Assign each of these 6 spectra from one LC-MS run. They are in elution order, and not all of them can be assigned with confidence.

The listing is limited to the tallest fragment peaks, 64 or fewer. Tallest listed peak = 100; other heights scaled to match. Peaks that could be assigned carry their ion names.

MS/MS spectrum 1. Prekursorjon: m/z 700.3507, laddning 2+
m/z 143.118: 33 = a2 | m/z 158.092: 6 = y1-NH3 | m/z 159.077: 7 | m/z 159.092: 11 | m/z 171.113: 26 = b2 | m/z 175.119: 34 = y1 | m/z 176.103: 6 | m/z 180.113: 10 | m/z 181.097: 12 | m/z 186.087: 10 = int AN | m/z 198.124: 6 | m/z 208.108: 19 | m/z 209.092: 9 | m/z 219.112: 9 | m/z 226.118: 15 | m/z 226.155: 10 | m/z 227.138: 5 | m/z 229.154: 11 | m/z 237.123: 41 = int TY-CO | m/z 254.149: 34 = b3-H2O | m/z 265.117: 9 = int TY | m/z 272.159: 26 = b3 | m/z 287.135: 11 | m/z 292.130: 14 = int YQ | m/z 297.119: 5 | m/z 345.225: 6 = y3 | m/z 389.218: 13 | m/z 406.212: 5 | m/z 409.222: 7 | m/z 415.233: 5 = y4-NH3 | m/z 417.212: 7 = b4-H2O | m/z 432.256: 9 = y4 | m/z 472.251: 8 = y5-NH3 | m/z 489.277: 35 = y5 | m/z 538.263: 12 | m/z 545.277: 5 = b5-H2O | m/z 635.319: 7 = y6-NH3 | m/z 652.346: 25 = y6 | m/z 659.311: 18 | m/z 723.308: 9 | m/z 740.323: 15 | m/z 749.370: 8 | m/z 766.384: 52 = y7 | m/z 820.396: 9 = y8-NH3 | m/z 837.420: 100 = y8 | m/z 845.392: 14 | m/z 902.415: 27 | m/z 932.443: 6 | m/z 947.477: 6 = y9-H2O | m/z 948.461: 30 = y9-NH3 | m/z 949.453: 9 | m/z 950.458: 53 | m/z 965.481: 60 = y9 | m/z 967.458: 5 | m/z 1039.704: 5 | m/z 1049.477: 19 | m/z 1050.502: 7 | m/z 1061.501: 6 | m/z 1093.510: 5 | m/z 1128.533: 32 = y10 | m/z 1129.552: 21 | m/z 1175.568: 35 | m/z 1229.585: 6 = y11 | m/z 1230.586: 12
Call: GLTYQANYGSGLR
Posterior probability: 0.99
Runners-up: -
PTMs: none; Calculated mass: 1398.6892 Da; Backbone bonds with an ion: 10 of 12; Species: Madurella mycetomatis; Peptide ends: one end was not made by the enzyme

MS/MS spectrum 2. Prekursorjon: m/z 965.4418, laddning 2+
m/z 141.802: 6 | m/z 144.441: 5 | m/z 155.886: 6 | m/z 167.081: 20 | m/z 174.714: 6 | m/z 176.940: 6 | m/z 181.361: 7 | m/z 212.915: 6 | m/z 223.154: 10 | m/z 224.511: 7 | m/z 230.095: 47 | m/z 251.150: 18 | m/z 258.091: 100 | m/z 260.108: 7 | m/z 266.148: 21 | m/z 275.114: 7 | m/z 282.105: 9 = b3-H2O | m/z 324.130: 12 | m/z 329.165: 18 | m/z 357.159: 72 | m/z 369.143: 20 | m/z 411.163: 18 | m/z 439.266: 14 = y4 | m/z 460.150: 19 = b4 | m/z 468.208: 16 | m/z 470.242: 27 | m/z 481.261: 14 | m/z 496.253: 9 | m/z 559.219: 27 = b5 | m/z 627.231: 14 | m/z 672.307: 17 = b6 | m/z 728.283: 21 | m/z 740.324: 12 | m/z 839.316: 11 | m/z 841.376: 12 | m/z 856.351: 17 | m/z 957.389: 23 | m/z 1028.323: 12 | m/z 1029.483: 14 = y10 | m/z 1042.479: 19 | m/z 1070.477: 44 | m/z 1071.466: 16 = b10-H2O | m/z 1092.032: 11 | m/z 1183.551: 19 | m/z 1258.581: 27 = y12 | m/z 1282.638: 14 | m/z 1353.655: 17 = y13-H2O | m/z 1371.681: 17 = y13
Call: SDPC[Carbamidomethyl]VLTQTSESGEHIVA
Posterior probability: 0.80
Runners-up: -

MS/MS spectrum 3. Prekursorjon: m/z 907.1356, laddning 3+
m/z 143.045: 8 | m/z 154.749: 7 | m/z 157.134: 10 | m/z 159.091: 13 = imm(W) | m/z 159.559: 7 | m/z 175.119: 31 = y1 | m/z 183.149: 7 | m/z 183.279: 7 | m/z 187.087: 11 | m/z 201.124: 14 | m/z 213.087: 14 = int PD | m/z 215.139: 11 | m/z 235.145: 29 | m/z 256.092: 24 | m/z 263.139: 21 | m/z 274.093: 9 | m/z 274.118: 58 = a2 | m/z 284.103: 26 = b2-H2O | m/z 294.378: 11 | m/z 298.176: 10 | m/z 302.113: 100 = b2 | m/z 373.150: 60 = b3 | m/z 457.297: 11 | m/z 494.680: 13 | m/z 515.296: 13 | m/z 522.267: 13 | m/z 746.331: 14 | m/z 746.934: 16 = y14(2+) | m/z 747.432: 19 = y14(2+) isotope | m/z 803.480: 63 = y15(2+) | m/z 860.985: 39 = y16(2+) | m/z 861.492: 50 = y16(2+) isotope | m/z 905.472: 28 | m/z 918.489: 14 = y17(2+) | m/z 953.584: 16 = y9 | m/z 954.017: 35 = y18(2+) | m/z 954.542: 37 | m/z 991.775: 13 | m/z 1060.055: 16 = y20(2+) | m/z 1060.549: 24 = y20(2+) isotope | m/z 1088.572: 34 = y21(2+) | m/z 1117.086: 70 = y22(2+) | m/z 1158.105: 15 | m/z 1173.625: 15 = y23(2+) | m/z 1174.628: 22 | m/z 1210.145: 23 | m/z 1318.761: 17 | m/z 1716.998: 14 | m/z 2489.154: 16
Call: DWALGGPDADDLGTPQRPIVGVLAER picked at isotope +1
Posterior probability: 0.90
Runners-up: -
PTMs: none; Calculated mass: 2717.3773 Da; Backbone bonds with an ion: 12 of 25; Species: Madurella mycetomatis

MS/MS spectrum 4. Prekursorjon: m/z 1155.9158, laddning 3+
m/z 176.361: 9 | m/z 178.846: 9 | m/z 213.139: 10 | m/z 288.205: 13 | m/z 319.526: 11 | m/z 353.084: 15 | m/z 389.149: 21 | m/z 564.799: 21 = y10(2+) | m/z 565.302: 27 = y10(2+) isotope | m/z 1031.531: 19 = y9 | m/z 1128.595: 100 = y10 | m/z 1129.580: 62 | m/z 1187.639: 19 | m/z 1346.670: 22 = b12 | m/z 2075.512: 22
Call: VVDEGDTFRDIVIGEGEMFLLPPNTPHNPVR picked at isotope +2
Posterior probability: 0.60
Runners-up: -

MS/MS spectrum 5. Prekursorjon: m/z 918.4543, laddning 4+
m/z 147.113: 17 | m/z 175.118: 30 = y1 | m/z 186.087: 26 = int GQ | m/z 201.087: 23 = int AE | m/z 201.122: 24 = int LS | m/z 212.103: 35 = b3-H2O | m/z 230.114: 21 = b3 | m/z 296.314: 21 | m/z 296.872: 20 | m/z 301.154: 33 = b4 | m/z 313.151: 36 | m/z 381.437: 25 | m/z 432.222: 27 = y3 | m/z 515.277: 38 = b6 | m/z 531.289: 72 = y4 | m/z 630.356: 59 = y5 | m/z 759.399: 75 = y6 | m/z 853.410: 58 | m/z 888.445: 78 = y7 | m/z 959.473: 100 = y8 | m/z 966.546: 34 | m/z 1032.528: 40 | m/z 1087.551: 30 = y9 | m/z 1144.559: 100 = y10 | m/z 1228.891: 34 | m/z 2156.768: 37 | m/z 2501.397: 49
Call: ATGATLLSTLSDLN[Deamidated]GDEKFEPSYLGQAEEVVQER picked at isotope +2
Posterior probability: 0.65
Runners-up: ATGATLLSTLSDLNGDEKFEPSYLGQAEEVVQER picked at isotope +3 (confidence 0.25)
The 1 Da shift has two readings: isotope or deamidation.
Species: Madurella mycetomatis

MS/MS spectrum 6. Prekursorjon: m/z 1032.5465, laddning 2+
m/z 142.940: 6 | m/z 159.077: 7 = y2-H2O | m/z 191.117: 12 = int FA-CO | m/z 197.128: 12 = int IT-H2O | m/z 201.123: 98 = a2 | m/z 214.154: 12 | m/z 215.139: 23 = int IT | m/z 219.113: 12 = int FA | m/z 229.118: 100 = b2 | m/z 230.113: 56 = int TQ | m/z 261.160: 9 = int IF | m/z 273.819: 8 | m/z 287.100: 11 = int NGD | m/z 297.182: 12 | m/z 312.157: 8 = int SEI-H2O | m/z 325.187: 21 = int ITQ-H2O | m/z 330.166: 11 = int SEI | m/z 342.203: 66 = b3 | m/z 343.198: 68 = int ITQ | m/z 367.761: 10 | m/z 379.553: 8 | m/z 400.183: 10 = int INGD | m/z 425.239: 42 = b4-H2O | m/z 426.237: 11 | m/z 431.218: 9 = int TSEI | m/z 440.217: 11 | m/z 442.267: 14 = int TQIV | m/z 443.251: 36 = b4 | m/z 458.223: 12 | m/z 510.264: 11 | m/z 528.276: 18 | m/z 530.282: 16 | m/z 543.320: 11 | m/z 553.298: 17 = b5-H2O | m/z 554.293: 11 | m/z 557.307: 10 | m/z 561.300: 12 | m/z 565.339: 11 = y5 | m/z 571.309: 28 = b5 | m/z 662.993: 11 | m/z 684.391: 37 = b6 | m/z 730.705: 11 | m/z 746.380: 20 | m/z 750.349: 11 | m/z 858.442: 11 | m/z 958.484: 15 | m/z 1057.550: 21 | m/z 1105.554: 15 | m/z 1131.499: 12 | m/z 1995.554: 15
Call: DIITQIVTSEINGDKIFAS
Posterior probability: 0.90
Runners-up: -
PTMs: none; Calculated mass: 2063.0787 Da; Backbone bonds with an ion: 6 of 18; Species: Madurella mycetomatis; Peptide ends: one end was not made by the enzyme

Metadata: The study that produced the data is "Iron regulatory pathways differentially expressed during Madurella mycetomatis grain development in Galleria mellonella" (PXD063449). Taxonomy: Madurella mycetomatis. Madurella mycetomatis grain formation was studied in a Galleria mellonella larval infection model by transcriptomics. Experimental condition: strain: MM55; material: mycelia; treatment: iron limitation; time: 7 days; medium: iron-deplete yeast nitrogen base with glucose and glutamine, pH 6.5; extract: SDS lysate, FASP tryptic digest. The peptides come from proteins digested with trypsin. MS2 spectra: HCD, acquired on Q Exactive.